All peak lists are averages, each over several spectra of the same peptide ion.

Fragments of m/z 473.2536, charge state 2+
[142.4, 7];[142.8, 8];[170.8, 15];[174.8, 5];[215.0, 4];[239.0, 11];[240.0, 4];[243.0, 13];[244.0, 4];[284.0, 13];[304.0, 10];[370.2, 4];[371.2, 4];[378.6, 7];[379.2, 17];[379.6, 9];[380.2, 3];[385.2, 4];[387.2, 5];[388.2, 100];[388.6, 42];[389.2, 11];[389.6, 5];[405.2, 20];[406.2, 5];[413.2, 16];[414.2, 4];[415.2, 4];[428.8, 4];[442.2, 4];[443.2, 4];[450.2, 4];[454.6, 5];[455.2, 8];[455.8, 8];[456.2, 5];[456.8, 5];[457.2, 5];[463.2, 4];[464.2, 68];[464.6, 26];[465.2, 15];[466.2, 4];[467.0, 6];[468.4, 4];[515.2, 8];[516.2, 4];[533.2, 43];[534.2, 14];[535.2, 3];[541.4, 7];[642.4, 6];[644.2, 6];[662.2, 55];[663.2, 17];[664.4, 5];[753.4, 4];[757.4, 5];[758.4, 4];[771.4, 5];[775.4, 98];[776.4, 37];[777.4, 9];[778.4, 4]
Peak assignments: 304.0 y2 +ER, 405.2 y3 +T, 533.2 y4 +Q, 662.2 y5 +E, 775.4 y6 +L, 388.2 y6++, 170.8 b2 +GI, 284.0 b3 +L, 413.2 b4 +E, 541.4 b5 +Q, 642.4 b6 +T, 771.4 b7 +E, 387.2 y3-H2O, 515.2 y4-H2O, 644.2 y5-H2O, 757.4 y6-H2O, 379.2 y6-H2O++, 753.4 b7-H2O, 464.2 p-H2O++, 406.2 y3 isotope, 414.2 b4 isotope, 534.2 y4 isotope, 663.2 y5 isotope, 776.4 y6 isotope
Call: GILEQTER
Est. probability: 0.99
Formula: C39H68N12O15

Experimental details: Taxon: Danio rerio. MS2 fragmentation method: CID. Low-resolution MS/MS; allow 0.5 m/z on fragment masses.